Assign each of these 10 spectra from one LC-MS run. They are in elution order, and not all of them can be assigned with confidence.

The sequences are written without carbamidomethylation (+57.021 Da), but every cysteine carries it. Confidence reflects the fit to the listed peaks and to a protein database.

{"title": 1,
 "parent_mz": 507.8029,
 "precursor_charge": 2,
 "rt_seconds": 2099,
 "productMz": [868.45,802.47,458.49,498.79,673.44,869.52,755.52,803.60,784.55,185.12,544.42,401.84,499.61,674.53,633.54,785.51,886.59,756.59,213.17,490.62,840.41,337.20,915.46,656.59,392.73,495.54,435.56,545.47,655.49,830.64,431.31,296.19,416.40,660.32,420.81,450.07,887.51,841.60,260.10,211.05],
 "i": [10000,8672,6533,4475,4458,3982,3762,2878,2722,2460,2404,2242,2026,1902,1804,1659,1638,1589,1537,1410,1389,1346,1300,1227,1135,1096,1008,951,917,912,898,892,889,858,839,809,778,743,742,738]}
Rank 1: VLEERGALK
Chance of being right: 0.95
Alternatives: nothing close
PTMs: none | Molecular formula: C44H79N13O14 | Precursor error: +4.2 ppm | Intensity explained: 70% | Backbone bonds with an ion: 6 of 8 | Source protein: ATP synthase subunit alpha (atpA, B5ZSN9) | Order not fixed by the main ion series: R5-A7
Labelled peaks: {"b_8": 868.45, "y_7": 802.47, "y_8 2+": 458.49, "precursor-H2O 2+": 498.79, "y_6": 673.44, "b_8 iso1": 869.52, "b_7": 755.52, "y_7 iso1": 803.60, "a_2": 185.12, "y_5": 544.42, "y_7 2+": 401.84, "y_6 iso1": 674.53, "b_7 iso1": 756.59, "b_2": 213.17, "y_6 2+": 337.20, "y_8": 915.46, "y_5 iso1": 545.47, "y_2": 260.10}

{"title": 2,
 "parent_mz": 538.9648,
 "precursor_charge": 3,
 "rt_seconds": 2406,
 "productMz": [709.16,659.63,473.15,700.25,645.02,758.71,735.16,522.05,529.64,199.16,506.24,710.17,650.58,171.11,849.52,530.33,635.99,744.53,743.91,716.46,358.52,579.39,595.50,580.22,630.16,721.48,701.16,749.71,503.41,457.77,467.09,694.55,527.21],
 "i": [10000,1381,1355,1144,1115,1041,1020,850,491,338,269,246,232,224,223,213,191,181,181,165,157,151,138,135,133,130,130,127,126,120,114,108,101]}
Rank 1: VVVCDRGINARVEK
Chance of being right: 0.98
Alternatives: nothing close
PTMs: only the fixed ones | Molecular formula: C67H119N23O21S | Precursor error: +3.3 ppm | Intensity explained: 79% | Backbone bonds with an ion: 5 of 13 | Order not fixed by the main ion series: C4-D5, R6-E13
Labelled peaks: {"y_12 2+": 709.16, "y_11 2+": 659.63, "y_12 3+": 473.15, "y_12-H2O 2+ or y_12-NH3 2+": 700.25, "y_13 2+": 758.71, "b_13 2+": 735.16, "y_9 2+": 522.05, "b_2": 199.16, "y_13 3+": 506.24, "y_11-H2O 2+": 650.58, "a_2": 171.11}

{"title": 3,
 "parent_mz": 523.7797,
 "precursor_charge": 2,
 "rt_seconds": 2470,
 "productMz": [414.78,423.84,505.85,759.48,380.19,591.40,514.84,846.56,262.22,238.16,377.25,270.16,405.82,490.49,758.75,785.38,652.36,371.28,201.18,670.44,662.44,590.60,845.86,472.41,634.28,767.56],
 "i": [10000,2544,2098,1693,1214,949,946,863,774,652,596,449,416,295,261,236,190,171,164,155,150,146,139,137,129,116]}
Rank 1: TVDLIQDSR
Chance of being right: 0.45
Alternatives: nothing close
Labelled peaks: {"y_7-H2O 2+": 414.78, "y_7 2+": 423.84, "precursor-H2O 2+": 514.84, "y_7": 846.56, "y_2": 262.22, "y_3": 377.25, "b_7": 785.38, "b_2": 201.18, "b_6": 670.44}

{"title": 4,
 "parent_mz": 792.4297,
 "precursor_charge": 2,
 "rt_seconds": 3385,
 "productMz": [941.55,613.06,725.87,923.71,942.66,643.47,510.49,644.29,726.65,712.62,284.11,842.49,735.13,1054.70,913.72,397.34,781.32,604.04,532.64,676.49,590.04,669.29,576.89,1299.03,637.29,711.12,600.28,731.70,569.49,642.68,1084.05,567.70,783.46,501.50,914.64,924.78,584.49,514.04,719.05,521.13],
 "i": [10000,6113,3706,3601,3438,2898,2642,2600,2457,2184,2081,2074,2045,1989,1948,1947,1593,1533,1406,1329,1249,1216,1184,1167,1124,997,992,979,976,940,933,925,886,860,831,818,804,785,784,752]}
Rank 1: RLSENGGKVPADLLD
Chance of being right: 0.75
Alternatives: nothing close
Labelled peaks: {"b_9": 941.55, "b_12 2+": 613.06, "b_14 2+": 725.87, "b_9-H2O": 923.71, "b_9 iso1": 942.66, "y_6": 643.47, "b_8": 842.49, "b_5": 600.28, "precursor-H2O 2+": 783.46, "b_9-H2O iso1": 924.78}

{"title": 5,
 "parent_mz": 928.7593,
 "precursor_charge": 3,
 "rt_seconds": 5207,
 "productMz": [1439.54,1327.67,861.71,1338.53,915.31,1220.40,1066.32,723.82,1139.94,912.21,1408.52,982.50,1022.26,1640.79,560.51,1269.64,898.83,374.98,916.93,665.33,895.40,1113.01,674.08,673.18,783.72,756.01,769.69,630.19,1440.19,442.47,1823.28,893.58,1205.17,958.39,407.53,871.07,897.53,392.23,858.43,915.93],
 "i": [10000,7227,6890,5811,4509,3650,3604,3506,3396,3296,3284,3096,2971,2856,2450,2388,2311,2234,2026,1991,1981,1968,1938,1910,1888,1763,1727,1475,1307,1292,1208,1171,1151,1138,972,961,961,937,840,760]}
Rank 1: VFDAVDANNDGKVTPEEMQAFMQDI
Chance of being right: 0.90
Alternatives: nothing close
PTMs: none | Molecular formula: C119H182N30O43S2 | Precursor error: +5.1 ppm | Intensity explained: 35% | Backbone bonds with an ion: 5 of 24 | Source protein: EF-hand domain-containing protein (GUK36_27345, A0A6P0DJG6) | Order not fixed by the main ion series: V1-V13, P15-A20, Q23-I25
Labelled peaks: {"y_12": 1439.54, "y_11": 1338.53, "b_20 2+": 1066.32, "b_14 2+": 723.82, "b_21 2+": 1139.94, "b_19-H2O 2+ or b_19-NH3 2+": 1022.26, "y_23 2+ or b_23 2+": 1269.64, "y_3": 374.98, "b_13 2+": 673.18, "b_18-NH3 2+ or b_18-H2O 2+": 958.39}

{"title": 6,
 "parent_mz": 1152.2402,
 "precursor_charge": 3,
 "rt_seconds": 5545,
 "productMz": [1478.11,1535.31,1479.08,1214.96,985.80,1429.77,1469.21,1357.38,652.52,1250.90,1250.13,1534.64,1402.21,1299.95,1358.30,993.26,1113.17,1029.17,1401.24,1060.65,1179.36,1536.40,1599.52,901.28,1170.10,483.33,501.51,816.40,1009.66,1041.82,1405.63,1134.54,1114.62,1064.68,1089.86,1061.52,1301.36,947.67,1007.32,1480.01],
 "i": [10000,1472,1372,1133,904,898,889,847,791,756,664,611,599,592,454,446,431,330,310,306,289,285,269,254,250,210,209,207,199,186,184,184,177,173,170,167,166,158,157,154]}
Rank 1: no peptide assigned

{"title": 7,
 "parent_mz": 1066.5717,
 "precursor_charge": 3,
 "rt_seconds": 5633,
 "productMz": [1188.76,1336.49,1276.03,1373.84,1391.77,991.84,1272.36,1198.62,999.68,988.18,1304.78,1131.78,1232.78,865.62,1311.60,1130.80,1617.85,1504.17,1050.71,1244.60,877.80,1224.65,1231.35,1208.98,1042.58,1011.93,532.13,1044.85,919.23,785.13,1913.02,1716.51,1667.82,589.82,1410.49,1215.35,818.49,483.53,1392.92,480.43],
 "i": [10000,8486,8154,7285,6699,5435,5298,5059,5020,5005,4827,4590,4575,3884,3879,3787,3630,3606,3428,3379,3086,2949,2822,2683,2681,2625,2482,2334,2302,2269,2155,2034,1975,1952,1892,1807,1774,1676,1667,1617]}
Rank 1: unidentified

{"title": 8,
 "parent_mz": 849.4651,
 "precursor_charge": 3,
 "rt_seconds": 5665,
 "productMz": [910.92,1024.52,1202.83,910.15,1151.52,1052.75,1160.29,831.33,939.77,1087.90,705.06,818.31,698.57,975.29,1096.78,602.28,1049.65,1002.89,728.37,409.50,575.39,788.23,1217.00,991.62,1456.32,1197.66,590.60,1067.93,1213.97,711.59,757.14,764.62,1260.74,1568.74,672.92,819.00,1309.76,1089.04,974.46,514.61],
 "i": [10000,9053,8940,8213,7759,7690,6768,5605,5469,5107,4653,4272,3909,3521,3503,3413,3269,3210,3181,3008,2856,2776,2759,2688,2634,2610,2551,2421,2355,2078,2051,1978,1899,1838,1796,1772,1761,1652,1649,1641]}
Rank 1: INQSGVEALREFPNFPIGGILFK
Chance of being right: 0.90
Alternatives: nothing close
PTMs: none | Molecular formula: C119H184N30O32 | Precursor error: +1.6 ppm | Intensity explained: 43% | Backbone bonds with an ion: 9 of 22 | Source protein: Adenine phosphoribosyltransferase (apt, A0A7W6YVD8) | Order not fixed by the main ion series: Q3-S4, V6-E7, A8-L9, R10-E11, P13-N14, F15-K23
Labelled peaks: {"y_18 2+": 1024.52, "y_11": 1202.83, "y_16 2+": 910.15, "y_19 2+": 1052.75, "y_21 2+": 1160.29, "y_14 2+": 818.31, "y_11 2+": 602.28, "b_7": 728.37, "y_22 2+": 1217.00, "y_9": 991.62, "b_11": 1197.66, "b_11-H2O 2+": 590.60, "b_12 2+": 672.92, "y_17 2+ or y_9-NH3": 974.46}

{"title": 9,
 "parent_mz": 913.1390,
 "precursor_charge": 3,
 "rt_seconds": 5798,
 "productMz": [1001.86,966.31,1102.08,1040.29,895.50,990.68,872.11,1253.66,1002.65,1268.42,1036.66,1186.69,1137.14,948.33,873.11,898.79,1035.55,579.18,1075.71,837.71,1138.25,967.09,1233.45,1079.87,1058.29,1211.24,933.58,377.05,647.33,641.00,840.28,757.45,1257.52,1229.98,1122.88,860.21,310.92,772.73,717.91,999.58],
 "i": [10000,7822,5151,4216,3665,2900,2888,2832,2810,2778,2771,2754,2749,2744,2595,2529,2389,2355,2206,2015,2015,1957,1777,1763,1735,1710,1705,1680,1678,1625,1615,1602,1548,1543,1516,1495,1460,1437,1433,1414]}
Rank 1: unidentified

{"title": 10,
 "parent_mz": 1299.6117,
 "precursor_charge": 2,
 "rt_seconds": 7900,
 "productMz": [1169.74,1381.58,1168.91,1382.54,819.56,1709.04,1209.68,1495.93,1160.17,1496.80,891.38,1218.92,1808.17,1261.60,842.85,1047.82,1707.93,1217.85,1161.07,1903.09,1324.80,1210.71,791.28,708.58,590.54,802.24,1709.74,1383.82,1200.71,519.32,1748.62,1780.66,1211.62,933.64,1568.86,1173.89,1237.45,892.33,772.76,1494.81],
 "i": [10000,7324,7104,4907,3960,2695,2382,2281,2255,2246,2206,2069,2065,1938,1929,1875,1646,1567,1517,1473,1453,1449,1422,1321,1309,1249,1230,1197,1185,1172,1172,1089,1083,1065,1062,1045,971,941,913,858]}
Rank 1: FDPGPYDVNVIGDYNIGGDAWASR
Chance of being right: 0.90
Alternatives: nothing close
PTMs: none | Molecular formula: C117H164N30O38 | Precursor error: +10.2 ppm | Intensity explained: 46% | Backbone bonds with an ion: 9 of 23 | Source protein: Nitrogenase protein alpha chain (nifD, A0A6P0DT47) | Order not fixed by the main ion series: F1-D2, P3-V8, N9-V10, Y14-I16, G17-D19, W21-R24
Labelled peaks: {"y_13": 1381.58, "y_22 2+": 1168.91, "y_13 iso1": 1382.54, "y_8": 819.56, "y_11": 1209.68, "b_8": 891.38, "y_16": 1707.93, "b_11": 1217.85, "y_12": 1324.80, "y_11 iso1": 1210.71, "y_5": 590.54, "b_11-NH3": 1200.71, "y_4": 519.32, "b_8 iso1": 892.33, "y_14": 1494.81}

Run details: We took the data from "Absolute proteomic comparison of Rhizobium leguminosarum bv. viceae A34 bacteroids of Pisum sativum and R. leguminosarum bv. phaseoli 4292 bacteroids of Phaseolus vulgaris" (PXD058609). Proteolysis was carried out with trypsin. The peptide ions were fragmented by CID; the mass spectrometer was LTQ Orbitrap. Low-resolution MS/MS; allow 0.5 m/z on fragment masses.